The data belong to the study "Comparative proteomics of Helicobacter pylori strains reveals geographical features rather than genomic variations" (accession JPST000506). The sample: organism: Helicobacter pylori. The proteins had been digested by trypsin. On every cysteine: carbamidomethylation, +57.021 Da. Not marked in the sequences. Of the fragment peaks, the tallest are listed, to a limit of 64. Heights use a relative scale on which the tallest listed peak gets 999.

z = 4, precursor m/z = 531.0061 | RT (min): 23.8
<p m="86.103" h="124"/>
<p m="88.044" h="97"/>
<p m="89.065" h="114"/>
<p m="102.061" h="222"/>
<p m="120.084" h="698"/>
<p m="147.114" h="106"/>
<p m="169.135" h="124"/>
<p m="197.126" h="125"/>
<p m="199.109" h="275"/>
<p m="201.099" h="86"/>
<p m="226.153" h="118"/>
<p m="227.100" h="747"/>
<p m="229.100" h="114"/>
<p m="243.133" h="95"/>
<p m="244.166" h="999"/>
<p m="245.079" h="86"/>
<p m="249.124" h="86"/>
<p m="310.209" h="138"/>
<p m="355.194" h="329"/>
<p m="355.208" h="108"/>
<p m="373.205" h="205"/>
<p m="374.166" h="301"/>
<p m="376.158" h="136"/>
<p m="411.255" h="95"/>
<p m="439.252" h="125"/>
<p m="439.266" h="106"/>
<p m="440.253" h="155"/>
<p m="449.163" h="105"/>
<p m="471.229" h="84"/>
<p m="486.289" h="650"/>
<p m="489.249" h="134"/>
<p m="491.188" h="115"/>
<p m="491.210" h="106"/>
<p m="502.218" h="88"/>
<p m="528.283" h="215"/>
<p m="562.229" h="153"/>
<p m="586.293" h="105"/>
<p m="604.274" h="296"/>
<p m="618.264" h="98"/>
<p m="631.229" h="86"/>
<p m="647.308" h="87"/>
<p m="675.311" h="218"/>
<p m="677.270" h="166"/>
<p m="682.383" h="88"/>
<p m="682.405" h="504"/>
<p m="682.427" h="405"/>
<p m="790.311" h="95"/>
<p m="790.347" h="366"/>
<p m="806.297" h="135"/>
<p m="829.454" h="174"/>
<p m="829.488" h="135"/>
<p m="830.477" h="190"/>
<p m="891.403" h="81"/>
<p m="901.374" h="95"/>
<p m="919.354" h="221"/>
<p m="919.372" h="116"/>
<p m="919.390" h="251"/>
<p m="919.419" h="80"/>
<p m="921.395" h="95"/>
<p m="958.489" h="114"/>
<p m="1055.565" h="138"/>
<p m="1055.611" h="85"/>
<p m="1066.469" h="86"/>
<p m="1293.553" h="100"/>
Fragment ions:
- y1 +K, 147.114
- y2 +P, 244.166
- y3 +E, 373.205
- y4 +I, 486.289
- y6 +PV, 682.405
- y7 +F, 829.488
- y9 +PE, 1055.565
- y9^2, 528.283
- b4, 489.249
- b5 +D, 604.274
- b6 +A, 675.311
- b7 +D, 790.347
- b8 +E, 919.390
- b9 +F, 1066.469
- y2-18, 226.153
- y3-18, 355.194
- b8-18, 901.374
- int. PV, 197.126
- int. PE, 227.100
- int. PM, 229.100
- int. IE, 243.133
- int. PVI, 310.209
- int. EFP, 374.166
- int. PVIE, 439.252
- int. FDAD, 449.163
- int. PMFD, 491.188
- int. PMFDA, 562.229
- immonium F, 120.084
Candidate sequences:
- LPMFDADEFPEFPVIEPK, very high
Formula: C101H145N19O29S
Mass error: -10.5 ppm
Share of listed intensity explained: 62%
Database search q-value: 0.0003
Precursor neutral mass: 2119.995 Da
Stretches of unproven order: L1-F4, P10-E11, P13-V14